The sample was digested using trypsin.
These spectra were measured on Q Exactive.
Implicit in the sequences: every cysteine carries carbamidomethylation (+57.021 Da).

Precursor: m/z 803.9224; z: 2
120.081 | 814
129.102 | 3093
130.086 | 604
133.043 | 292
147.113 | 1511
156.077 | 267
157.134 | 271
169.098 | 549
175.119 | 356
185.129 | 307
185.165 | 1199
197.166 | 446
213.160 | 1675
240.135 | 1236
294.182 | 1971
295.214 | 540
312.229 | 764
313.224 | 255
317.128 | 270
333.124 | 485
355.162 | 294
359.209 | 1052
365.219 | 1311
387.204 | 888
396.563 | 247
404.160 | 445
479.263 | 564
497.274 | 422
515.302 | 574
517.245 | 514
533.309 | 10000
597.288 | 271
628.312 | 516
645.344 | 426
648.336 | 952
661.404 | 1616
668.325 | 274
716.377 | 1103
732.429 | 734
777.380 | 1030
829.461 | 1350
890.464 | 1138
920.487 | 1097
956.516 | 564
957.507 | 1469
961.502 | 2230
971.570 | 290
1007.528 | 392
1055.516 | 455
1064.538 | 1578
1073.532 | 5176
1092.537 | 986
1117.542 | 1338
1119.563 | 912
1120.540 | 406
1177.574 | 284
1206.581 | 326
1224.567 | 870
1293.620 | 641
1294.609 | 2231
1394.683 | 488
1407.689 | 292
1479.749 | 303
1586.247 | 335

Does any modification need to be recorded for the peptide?
None.

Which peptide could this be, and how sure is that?
IVVACGSGMGSSQIIK
Chance of being right: 0.98
Other contenders: n/a

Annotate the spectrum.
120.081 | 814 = ?
129.102 | 3093 = y1-H2O+
130.086 | 604 = y1-NH3+
133.043 | 292 = imm(C(cam))
147.113 | 1511 = y1+
156.077 | 267 = ?
157.134 | 271 = ?
169.098 | 549 = ?
175.119 | 356 = ?
185.129 | 307 = ?
185.165 | 1199 = a2+
197.166 | 446 = ?
213.160 | 1675 = b2+
240.135 | 1236 = ?
294.182 | 1971 = ?
295.214 | 540 = ?
312.229 | 764 = b3+
313.224 | 255 = ?
317.128 | 270 = ?
333.124 | 485 = ?
355.162 | 294 = ?
359.209 | 1052 = ?
365.219 | 1311 = ?
387.204 | 888 = ?
396.563 | 247 = ?
404.160 | 445 = ?
479.263 | 564 = ?
497.274 | 422 = ?
515.302 | 574 = ?
517.245 | 514 = ?
533.309 | 10000 = ?
597.288 | 271 = ?
628.312 | 516 = ?
645.344 | 426 = ?
648.336 | 952 = ?
661.404 | 1616 = ?
668.325 | 274 = ?
716.377 | 1103 = ?
732.429 | 734 = y7+
777.380 | 1030 = ?
829.461 | 1350 = ?
890.464 | 1138 = ?
920.487 | 1097 = y9+
956.516 | 564 = ?
957.507 | 1469 = ?
961.502 | 2230 = ?
971.570 | 290 = ?
1007.528 | 392 = y10+
1055.516 | 455 = ?
1064.538 | 1578 = y11+
1073.532 | 5176 = ?
1092.537 | 986 = ?
1117.542 | 1338 = ?
1119.563 | 912 = ?
1120.540 | 406 = ?
1177.574 | 284 = ?
1206.581 | 326 = y12-H2O+
1224.567 | 870 = y12+
1293.620 | 641 = ?
1294.609 | 2231 = ?
1394.683 | 488 = y14+
1407.689 | 292 = ?
1479.749 | 303 = ?
1586.247 | 335 = ?
Likely co-fragmented peptide: KALSNMAIEDPAAFK, charge 2, m/z 803.42; its peaks: 294.182 = y2+; 313.224 = b3+; 365.219 = y3+; 533.309 = y5+; 645.344 = b6+; 648.336 = y6+; 716.377 = b7+; 777.380 = y7+; 829.461 = b8+; 890.464 = y8+; 961.502 = y9+; 1073.532 = b10+; 1092.537 = y10+; 1293.620 = y12+